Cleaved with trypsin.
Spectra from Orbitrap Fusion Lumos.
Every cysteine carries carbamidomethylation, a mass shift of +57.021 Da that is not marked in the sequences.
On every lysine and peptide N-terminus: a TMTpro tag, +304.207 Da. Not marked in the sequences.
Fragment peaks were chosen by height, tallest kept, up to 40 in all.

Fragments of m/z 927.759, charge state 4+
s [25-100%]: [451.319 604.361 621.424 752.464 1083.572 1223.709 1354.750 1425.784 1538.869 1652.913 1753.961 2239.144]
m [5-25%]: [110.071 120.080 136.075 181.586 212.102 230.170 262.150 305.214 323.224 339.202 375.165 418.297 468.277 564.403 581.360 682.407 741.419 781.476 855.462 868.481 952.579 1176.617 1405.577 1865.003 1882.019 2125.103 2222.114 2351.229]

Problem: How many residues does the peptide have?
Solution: Residues: 24.

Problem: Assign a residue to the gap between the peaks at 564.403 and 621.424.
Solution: The spacing comes out at 57.021. That corresponds to glycine (G), residue mass 57.021.

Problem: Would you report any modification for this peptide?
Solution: No.

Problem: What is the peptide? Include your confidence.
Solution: LKEEDMALNTQQDNILYQTVMGLK (99%)

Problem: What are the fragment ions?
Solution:
m/z 136.075: Y immonium
m/z 305.214: intact tag
m/z 418.297: b1
m/z 451.319: y1
m/z 468.277: y6-NH3^2
m/z 564.403: y2
m/z 621.424: y3
m/z 752.464: y4
m/z 868.481: b10-H2O^2
m/z 952.579: y6
m/z 1176.617: b15^2
m/z 1223.709: b5
m/z 1354.750: b6
m/z 1425.784: b7
m/z 1538.869: b8
m/z 1652.913: b9
m/z 1753.961: b10
m/z 1865.003: b11-NH3
m/z 1882.019: b11
m/z 2125.103: b13
m/z 2222.114: b14-NH3
m/z 2239.144: b14

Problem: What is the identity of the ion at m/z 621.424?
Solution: m/z 621.424 is y3: the last 3 residues (GLK), charge 1+.